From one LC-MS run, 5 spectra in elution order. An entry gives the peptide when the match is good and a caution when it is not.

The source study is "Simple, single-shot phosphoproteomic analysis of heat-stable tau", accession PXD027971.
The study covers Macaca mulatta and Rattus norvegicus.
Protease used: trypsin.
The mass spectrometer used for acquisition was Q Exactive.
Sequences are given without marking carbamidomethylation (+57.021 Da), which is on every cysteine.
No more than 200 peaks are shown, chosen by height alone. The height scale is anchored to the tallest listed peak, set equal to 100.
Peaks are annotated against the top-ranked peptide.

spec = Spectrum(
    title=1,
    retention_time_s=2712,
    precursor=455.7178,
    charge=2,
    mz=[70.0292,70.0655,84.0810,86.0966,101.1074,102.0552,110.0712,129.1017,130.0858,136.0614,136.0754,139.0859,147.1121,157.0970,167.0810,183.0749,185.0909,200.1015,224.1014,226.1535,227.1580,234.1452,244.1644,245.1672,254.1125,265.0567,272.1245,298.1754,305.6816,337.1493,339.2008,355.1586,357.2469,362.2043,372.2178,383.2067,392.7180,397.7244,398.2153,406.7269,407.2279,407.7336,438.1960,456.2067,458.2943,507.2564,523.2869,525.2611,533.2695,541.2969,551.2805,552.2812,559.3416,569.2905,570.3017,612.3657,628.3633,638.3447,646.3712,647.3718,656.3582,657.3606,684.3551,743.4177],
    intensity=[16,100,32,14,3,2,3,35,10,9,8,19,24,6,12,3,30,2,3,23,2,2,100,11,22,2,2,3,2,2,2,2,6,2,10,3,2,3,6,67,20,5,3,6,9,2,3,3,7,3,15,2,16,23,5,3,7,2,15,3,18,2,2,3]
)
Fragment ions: 244.1644 y2; 70.0655 Imm-P; 406.7269 parent-H3PO4(2+); 129.1017 y1-H2O; 84.0810 Imm-K-NH3; 185.0909 internal-PS; 147.1121 y1; 226.1535 y2-H2O; 569.2905 b6-H3PO4; 254.1125 b3-H3PO4; 407.2279 parent-H3PO4(2+)+i; 559.3416 y5; 646.3712 y6; 86.0966 Imm-L/I; 167.0810 b2-H3PO4; 245.1672 y2+i; 130.0858 y1-NH3; 372.2178 y7(2+); 458.2943 y4; 628.3633 y6-H2O; 357.2469 y3; 157.0970 internal-PS-CO; 407.7336 parent-H3PO4(2+)+2i; 101.1074 Imm-K; 647.3718 y6+i; 743.4177 y7; 227.1580 y2-H2O+i; 355.1586 b4-H3PO4; 265.0567 b2
Sequence: S(+79.97)PSTTLPK - confident, 99%

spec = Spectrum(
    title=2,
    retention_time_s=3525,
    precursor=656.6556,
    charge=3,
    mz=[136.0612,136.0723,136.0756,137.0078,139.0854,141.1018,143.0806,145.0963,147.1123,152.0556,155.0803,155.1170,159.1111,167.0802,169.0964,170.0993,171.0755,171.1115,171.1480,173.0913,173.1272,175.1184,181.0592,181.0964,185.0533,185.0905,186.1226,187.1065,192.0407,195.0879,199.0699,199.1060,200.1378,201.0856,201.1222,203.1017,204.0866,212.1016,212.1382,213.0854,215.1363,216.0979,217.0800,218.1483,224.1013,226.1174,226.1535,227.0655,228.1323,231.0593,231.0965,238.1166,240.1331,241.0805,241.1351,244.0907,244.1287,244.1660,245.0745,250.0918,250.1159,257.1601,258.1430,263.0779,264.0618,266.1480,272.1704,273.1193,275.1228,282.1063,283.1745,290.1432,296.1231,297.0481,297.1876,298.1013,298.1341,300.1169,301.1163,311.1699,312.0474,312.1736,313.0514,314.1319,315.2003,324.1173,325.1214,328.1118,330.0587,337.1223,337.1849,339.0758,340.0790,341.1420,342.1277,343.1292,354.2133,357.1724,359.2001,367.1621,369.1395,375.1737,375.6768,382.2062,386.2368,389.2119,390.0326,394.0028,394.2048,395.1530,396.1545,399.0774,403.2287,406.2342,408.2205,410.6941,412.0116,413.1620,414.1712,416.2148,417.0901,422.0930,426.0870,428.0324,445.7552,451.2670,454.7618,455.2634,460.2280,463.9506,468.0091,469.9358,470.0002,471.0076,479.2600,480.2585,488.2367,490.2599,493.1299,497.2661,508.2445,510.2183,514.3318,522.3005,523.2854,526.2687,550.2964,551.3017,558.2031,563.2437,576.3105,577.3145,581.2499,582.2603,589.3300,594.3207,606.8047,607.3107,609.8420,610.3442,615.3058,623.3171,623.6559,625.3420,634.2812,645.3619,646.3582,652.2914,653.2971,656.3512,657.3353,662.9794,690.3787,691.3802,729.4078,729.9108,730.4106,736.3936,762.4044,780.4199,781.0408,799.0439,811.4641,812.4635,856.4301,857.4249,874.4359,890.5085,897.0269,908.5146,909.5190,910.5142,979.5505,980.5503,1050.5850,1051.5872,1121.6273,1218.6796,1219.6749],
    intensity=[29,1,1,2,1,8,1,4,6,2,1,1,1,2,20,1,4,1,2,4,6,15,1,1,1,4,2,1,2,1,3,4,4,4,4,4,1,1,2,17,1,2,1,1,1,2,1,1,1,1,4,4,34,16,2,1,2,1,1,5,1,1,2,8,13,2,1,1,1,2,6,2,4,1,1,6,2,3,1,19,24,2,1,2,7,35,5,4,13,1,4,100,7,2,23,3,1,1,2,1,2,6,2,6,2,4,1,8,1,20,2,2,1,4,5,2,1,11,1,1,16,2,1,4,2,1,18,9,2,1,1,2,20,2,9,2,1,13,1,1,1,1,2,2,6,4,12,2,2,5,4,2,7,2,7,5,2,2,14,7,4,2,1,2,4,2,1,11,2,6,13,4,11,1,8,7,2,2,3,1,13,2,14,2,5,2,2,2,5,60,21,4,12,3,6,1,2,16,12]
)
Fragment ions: 908.5146 y9; 240.1331 internal-APA; 342.1277 b3-H3PO4; 909.5190 y9+i; 311.1699 internal-APAA; 454.7618 y9(2+); 241.0805 b2-H3PO4; 1218.6796 y13; 811.4641 y8; 609.8420 y13(2+); 979.5505 y10; 1219.6749 y13+i; 652.2914 b7-H3PO4; 413.1620 b4-H3PO4; 479.2600 internal-PAAPAA; 455.2634 y9(2+)+i; 729.4078 y16(2+); 315.2003 y3; 610.3442 y13(2+)+i; 729.9108 y16(2+)+i; 581.2499 b6-H3PO4; 1050.5850 y11; 147.1123 y1; 523.2854 internal-PPAEK; 594.3207 internal-PPAEKA; 408.2205 internal-PAAPA; 910.5142 y9+2i; 201.1222 y2-NH3; 200.1378 y2-H2O; 406.2342 y8(2+); 337.1849 internal-PAAP; 343.1292 b3-H3PO4+i; 980.5503 y10+i; 241.1351 internal-APA+i; 890.5085 y9-H2O; 812.4635 y8+i; 266.1480 internal-APP; 653.2971 b7-H3PO4+i; 386.2368 y4; 312.1736 internal-APAA+i; 1121.6273 y12; 730.4106 y16(2+)+2i; 445.7552 y9-H2O(2+); 422.0930 b3-H2O; 645.3619 y14(2+); 514.3318 y5; 497.2661 internal-PAEKA; 493.1299 b4-H2O; 1051.5872 y11+i; 510.2183 b5-H3PO4; 218.1483 y2
Sequence: (+42.01)-S(+79.97)ETAPAAPAAAPPAEKAPAK - fairly confident, 95%

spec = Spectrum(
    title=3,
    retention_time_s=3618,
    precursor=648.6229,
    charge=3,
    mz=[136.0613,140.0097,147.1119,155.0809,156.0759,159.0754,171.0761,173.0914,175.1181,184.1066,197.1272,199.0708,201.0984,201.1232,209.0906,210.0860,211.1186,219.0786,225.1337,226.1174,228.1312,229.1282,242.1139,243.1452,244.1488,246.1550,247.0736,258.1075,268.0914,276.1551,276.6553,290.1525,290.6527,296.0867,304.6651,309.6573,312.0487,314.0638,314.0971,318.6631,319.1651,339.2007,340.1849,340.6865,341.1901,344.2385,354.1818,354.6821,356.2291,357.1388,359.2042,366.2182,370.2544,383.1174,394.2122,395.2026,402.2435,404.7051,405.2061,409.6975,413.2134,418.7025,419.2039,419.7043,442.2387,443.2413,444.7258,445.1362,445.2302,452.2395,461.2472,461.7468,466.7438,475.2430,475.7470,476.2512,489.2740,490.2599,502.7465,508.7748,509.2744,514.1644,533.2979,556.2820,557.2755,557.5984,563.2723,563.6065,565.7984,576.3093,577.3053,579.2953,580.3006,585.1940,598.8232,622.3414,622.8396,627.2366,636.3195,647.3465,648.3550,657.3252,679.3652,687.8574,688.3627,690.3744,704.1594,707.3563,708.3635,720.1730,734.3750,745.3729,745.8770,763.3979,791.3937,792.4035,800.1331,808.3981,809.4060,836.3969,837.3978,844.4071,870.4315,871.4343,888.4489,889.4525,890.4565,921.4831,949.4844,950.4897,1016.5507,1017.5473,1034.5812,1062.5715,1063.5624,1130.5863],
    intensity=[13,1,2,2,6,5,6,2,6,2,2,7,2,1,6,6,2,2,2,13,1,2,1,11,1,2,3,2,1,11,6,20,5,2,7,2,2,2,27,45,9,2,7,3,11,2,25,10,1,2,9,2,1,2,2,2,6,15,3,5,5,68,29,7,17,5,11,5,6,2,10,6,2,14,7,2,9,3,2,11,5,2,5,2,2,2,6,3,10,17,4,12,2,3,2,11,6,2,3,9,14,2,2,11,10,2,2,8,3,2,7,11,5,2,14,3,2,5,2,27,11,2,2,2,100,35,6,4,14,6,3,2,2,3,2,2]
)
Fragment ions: 888.4489 y10; 889.4525 y10+i; 576.3093 y6; 791.3937 y9; 508.7748 y11(2+); 745.3729 y15(2+); 622.3414 y13(2+); 687.8574 y14(2+); 444.7258 y10(2+); 565.7984 y12(2+); 688.3627 y14(2+)+i; 489.2740 y5; 734.3750 y8; 175.1181 y1; 890.4565 y10+2i; 622.8396 y13(2+)+i; 445.2302 y10(2+)+i; 402.2435 y4; 509.2744 y11(2+)+i; 745.8770 y15(2+)+i; 159.0754 b2; 792.4035 y9+i; 1016.5507 y11; 229.1282 y2-NH3; 870.4315 y10-H2O; 871.4343 y10-H2O+i; 1130.5863 y12; 844.4071 y17-H3PO4(2+); 1017.5473 y11+i; 357.1388 b4-H3PO4; 246.1550 y2; 356.2291 internal-LNK; 242.1139 internal-PGS; 228.1312 internal-GVA
Sequence: ASS(+79.97)EDMLNKPGSASSGVAR - fairly confident, 95%

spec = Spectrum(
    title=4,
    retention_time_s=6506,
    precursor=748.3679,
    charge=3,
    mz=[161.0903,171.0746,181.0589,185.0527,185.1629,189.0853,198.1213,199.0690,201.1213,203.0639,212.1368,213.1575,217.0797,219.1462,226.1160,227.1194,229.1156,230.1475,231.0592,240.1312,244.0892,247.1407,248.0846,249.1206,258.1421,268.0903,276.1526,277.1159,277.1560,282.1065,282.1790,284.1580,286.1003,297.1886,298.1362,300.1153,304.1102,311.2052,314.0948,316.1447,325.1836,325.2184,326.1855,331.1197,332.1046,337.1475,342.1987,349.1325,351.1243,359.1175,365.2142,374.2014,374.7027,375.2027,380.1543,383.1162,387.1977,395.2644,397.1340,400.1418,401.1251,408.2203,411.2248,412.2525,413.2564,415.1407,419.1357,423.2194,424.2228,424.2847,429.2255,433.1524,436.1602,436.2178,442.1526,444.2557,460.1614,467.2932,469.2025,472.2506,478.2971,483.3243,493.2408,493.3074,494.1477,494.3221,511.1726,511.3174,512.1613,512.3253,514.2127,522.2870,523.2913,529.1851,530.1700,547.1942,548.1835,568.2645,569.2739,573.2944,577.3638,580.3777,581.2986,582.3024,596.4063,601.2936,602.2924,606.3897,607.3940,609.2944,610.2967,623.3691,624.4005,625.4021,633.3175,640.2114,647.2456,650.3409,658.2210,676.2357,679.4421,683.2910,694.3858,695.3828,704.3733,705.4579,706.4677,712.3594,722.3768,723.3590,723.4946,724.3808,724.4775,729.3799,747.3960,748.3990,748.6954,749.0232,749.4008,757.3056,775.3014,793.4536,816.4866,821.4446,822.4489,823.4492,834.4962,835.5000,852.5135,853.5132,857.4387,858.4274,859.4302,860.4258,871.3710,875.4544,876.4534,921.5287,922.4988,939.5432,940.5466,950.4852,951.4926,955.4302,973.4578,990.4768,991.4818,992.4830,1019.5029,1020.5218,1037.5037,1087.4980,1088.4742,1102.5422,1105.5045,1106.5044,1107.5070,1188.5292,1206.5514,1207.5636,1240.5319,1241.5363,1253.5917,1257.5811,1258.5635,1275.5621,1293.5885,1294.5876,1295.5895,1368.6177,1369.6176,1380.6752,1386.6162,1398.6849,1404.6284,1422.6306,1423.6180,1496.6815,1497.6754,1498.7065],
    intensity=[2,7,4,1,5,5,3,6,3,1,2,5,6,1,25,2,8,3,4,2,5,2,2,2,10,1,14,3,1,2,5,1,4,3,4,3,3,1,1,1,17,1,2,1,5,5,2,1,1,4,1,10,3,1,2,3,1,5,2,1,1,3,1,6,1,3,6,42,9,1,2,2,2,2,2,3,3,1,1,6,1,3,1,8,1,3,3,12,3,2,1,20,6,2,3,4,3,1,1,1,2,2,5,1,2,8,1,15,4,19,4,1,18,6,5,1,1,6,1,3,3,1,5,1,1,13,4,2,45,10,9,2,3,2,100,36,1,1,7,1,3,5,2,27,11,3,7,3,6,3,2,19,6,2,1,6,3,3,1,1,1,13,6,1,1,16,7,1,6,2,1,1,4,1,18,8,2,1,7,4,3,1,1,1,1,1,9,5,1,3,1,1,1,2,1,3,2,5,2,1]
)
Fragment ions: 722.3768 b6; 423.2194 y3; 821.4446 b7; 226.1160 internal-QP; 522.2870 y4; 858.4274 y7-NH3; 609.2944 b5; 1105.5045 y9; 624.4005 b6-H3PO4; 325.1836 internal-PQV; 990.4768 y8; 276.1526 y2; 950.4852 b8; 511.3174 b5-H3PO4; 822.4489 b7+i; 258.1421 y2-H2O; 374.2014 y6(2+); 424.2228 y3+i; 1293.5885 y11; 1106.5044 y9+i; 601.2936 internal-PQVFE; 229.1156 internal-VE; 991.4818 y8+i; 171.0746 internal-ST-H2O; 1206.5514 y10; 217.0797 internal-ES; 859.4302 y7-NH3+i; 412.2525 b4-H3PO4; 852.5135 b8-H3PO4; 951.4926 b8+i; 875.4544 y7; 199.0690 internal-ES-H2O; 650.3409 y5; 523.2913 y4+i; 1019.5029 b9-H2O; 419.1357 internal-STDD; 625.4021 b6-H3PO4+i; 472.2506 internal-PQVF; 213.1575 internal-LV; 581.2986 a5; 694.3858 a6; 1294.5876 y11+i; 633.3175 y5-NH3; 189.0853 internal-ST; 185.1629 internal-LV-CO; 332.1046 internal-TDD; 244.0892 internal-DQ; 793.4536 a7; 1496.6815 b13; 1207.5636 y10+i; 286.1003 internal-STD-H2O; 1088.4742 y9-NH3; 231.0592 internal-DD; 610.2967 b5+i; 359.1175 internal-DDQ; 298.1362 internal-VES-H2O; 853.5132 b8-H3PO4+i; 201.1213 internal-VE-CO; 1422.6306 y12; 374.7027 y6(2+)+i; 823.4492 b7+2i; 304.1102 internal-STD; 277.1159 internal-FE; 230.1475 b2; 198.1213 internal-QP-CO; 460.1614 internal-TDDQ; 1368.6177 b12; 876.4534 y7+i; 161.0903 internal-ST-CO; 212.1368 b2-H2O; 1497.6754 b13+i; 326.1855 internal-PQV+i; 857.4387 y7-H2O; 249.1206 internal-FE-CO; 729.3799 y6-H2O; 1107.5070 y9+2i; 227.1194 internal-QP+i; 429.2255 y7-H2O(2+); 860.4258 y7-NH3+2i; 247.1407 internal-VF; 1398.6849 b13-H3PO4; 342.1987 internal-IVE; 433.1524 internal-ESTD; 380.1543 internal-S(+79.97)LV; 512.3253 b5-H3PO4+i; 219.1462 internal-VF-CO; 375.2027 y6(2+)+2i; 582.3024 a5+i; 1087.4980 y9-H2O; 1369.6176 b12+i; 973.4578 y8-NH3; 1253.5917 b11; 939.5432 b9-H3PO4; 316.1447 internal-VES; 314.0948 internal-TDD-H2O; 602.2924 internal-PQVFE+i; 277.1560 y2+i; 992.4830 y8+2i; 1295.5895 y11+2i; 1275.5621 y11-H2O; 203.0639 internal-DD-CO; 704.3733 b6-H2O; 413.2564 b4-H3PO4+i; 695.3828 a6+i; 469.2025 internal-DQPQ; 493.2408 internal-S(+79.97)LVI; 940.5466 b9-H3PO4+i; 411.2248 b7(2+)
Sequence: KTS(+79.97)LVIVESTDDQPQVFEK - fairly confident, 90% or KT(+79.97)SLVIVESTDDQPQVFEK - doubtful, 5%
The site of the modification is ambiguous.

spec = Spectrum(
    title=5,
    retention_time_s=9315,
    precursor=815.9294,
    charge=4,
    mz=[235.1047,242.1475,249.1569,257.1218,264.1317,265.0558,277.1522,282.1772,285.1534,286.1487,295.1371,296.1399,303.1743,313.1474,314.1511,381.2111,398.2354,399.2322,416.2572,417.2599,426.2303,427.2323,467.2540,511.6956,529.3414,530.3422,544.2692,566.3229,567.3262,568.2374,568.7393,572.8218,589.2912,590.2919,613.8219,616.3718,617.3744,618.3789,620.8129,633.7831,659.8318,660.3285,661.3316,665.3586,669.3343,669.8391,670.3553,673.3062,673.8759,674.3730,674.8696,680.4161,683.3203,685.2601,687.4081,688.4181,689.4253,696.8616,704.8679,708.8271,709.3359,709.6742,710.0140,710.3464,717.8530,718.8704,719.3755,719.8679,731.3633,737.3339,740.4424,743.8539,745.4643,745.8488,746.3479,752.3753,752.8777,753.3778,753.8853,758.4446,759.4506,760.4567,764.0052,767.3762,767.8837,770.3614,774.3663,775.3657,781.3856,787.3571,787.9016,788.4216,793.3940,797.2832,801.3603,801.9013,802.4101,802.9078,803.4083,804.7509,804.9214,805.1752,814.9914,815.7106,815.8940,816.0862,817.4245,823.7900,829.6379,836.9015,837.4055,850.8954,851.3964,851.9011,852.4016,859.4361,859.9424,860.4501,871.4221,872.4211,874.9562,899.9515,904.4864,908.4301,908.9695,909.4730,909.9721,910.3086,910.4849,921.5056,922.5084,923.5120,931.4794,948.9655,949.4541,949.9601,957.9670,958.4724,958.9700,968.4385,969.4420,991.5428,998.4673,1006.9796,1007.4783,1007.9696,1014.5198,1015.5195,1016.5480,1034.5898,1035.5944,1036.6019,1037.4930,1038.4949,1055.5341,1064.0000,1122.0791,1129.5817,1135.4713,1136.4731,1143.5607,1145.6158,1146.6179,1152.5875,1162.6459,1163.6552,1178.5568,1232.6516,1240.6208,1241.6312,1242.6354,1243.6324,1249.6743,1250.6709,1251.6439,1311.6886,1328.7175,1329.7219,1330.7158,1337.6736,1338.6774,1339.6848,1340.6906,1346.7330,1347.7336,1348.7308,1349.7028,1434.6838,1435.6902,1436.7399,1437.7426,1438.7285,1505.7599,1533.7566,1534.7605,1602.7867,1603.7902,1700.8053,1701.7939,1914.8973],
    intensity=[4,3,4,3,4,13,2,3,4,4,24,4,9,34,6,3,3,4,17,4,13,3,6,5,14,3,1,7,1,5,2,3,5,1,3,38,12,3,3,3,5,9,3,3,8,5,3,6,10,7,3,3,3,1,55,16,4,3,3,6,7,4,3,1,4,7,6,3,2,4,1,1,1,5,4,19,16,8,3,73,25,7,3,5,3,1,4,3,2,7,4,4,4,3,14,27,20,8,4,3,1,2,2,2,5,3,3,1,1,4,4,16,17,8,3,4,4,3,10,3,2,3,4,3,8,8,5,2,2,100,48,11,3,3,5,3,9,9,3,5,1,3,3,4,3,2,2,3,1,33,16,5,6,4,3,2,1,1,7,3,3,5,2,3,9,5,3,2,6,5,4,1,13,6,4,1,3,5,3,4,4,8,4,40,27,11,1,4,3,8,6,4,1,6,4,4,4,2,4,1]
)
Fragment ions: 921.5056 y8; 758.4446 y7; 687.4081 y6; 922.5084 y8+i; 1346.7330 y12; 616.3718 y5; 313.1474 internal-PSQ; 1034.5898 y9; 1347.7336 y12+i; 759.4506 y7+i; 295.1371 internal-PSQ-H2O; 416.2572 y3; 1035.5944 y9+i; 529.3414 y4; 1249.6743 y11; 426.2303 internal-PSQL; 265.0558 internal-PS(+79.97); 617.3744 y5+i; 923.5120 y8+2i; 1348.7308 y12+2i; 660.3285 internal-PSQLYA; 957.9670 b18(2+); 303.1743 y2; 1162.6459 y10; 958.4724 b18(2+)+i; 908.9695 b18-H3PO4(2+); 909.4730 b18-H3PO4(2+)+i; 566.3229 internal-PLAGQV; 760.4567 y7+2i; 1250.6709 y11+i; 467.2540 internal-PLAGQ; 314.1511 internal-PSQ+i; 1145.6158 y10-NH3; 949.4541 b18-NH3(2+); 1036.6019 y9+2i; 589.2912 internal-PSQLY; 1329.7219 y12-H2O+i; 1163.6552 y10+i; 909.9721 b18-H3PO4(2+)+2i; 859.4361 b17-H3PO4(2+); 285.1534 internal-GQV; 286.1487 y2-NH3; 859.9424 b17-H3PO4(2+)+i; 235.1047 internal-YA; 399.2322 y3-NH3; 296.1399 internal-PSQ-H2O+i; 904.4864 y8-NH3; 249.1569 internal-LY-CO; 417.2599 y3+i; 530.3422 y4+i; 665.3586 y12-NH3(2+); 958.9700 b18(2+)+2i; 242.1475 internal-QL; 1328.7175 y12-H2O; 908.4301 b17(2+); 860.4501 b17-H3PO4(2+)+2i; 948.9655 b18-H2O(2+); 427.2323 internal-PSQL+i; 257.1218 internal-AGQ; 618.3789 y5+2i; 381.2111 b4-H3PO4; 1330.7158 y12-H2O+2i; 572.8218 y10-H2O(2+); 949.9601 b18-NH3(2+)+i; 661.3316 internal-PSQLYA+i; 282.1772 internal-PLA; 277.1522 internal-LY; 1146.6179 y10-NH3+i; 1232.6516 y11-NH3; 590.2919 internal-PSQLY+i; 567.3262 internal-PLAGQV+i
Sequence: TLPS(+79.97)PPPEEAHLPLAGQVPSQLYAASLLQR - leaning, 80% or T(+79.97)LPSPPPEEAHLPLAGQVPSQLYAASLLQR - doubtful, 5%
The site of the modification is ambiguous.